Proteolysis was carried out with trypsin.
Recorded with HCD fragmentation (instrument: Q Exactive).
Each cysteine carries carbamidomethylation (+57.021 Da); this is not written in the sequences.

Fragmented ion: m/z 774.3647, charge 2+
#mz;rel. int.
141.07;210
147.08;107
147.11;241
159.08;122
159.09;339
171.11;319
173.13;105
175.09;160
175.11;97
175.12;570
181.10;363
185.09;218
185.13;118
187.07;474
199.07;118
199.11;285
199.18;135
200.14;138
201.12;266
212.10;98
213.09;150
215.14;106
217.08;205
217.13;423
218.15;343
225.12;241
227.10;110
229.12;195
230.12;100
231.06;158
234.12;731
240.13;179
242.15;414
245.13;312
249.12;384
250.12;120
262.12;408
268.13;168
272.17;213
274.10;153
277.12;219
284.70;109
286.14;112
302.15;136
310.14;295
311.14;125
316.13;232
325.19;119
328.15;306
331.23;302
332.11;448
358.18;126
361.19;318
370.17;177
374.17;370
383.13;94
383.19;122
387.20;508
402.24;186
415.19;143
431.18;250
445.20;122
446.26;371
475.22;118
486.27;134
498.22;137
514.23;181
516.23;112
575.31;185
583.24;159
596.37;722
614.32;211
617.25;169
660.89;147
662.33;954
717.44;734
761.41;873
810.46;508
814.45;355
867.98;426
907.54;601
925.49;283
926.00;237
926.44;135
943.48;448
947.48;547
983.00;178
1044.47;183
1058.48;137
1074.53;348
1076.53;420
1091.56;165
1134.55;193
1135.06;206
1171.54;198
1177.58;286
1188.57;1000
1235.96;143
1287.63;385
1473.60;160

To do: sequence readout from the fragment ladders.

From precursor m/z 774.3647 and charge 2+, the neutral mass comes to 1546.715 Da.

Starting from water plus a proton (19.018), the y series reads from the C-terminus:
y1 147.11: +128.09 = K
y2 218.15: +71.04 = A
y3 331.23: +113.08 = L/I
y4 446.26: +115.03 = D
y5 575.31: +129.05 = E
y6 662.33: +87.02 = S
y7 761.41: +99.08 = V
y8 947.48: +186.07 = W
y9 1076.53: +129.05 = E
y10 1177.58: +101.05 = T
Taking the last y ion from MH+ leaves 370.14 = an open gap

b ladder, read from the N-terminal end, beginning with a proton (1.007):
b ion 187.07: +186.06 = perhaps W, or A + D, or E + G (order unknown)
b ion 274.10: +87.03 = S

The complement of y 1177.58 lies 97.05 from b 274.10: P

Combined: <gap 186.06>SPTEWVSEDLAK. These steps give only the mass of each gap. Read L as L or I.

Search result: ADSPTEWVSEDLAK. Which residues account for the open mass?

- AD: calculated 186.064, observed 186.06
Peptide mass: 1546.715 Da (calculated).

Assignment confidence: very strong
Annotation: 662.33: y6; 761.41: y7; 947.48: y8; 187.07: b2; 332.11: SED internal; 1076.53: y9; 446.26: y4; 218.15: y2; 159.09: imm(W); 328.15: PTE internal; 331.23: y3; 310.14: PTE-H2O internal; 1177.58: y10; 201.12: y2-NH3; 431.18: VSED internal; 147.11: y1; 575.31: y5; 514.23: PTEW internal; 583.24: b6-H2O; 274.10: b3; 200.14: y2-H2O; 159.08: a2